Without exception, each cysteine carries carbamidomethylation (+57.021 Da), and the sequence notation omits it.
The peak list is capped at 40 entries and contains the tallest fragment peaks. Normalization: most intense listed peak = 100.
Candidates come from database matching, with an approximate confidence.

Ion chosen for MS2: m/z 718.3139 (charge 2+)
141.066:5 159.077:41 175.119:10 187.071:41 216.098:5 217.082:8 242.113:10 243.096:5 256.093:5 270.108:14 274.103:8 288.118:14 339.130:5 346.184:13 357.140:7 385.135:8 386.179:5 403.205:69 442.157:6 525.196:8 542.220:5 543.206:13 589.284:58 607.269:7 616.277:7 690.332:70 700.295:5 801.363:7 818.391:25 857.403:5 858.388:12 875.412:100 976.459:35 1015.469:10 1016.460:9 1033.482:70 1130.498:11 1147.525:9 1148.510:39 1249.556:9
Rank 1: DATN[+0.9840]GTGQTWGGNR, probability 0.99
Formula: C57H86N20O24
Monoisotopic mass: 1434.6124 Da
Error: +0.6 ppm
Share of listed intensity explained: 92%
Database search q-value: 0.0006
From protein: Outer membrane protein (PBR_0331, D8DXY2)
Taxon: Segatella baroniae
Precursor neutral mass: 1434.613 Da
Matched peaks:
- y8, 875.412
- y10, 1033.482
- y6, 690.332
- y4, 403.205
- y5, 589.284
- a2, 159.077
- b2, 187.071
- y11, 1148.510
- y9, 976.459
- y7, 818.391
- b3, 288.118
- b3-H2O, 270.108
- y3, 346.184
- b6-H2O, 543.206
- y8-NH3, 858.388
- y11-H2O, 1130.498
- y10-H2O, 1015.469
- y1, 175.119
- y12, 1249.556
- y10-NH3, 1016.460
- internal-TN[+0.9840], 217.082
- internal-TN[+0.9840]G, 274.103
- b4-H2O, 385.135
- y12-H2O++, 616.277
- y7-NH3, 801.363
- b5-H2O, 442.157
- internal-TN[+0.9840]G-H2O, 256.093
- y8-H2O, 857.403
- y4-NH3, 386.179
- internal-GTG, 216.098

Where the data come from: Organism(s): Segatella baroniae B14. Peptides were produced with trypsin as the protease. The measurements used Q Exactive HF as the mass spectrometer and HCD for fragmentation.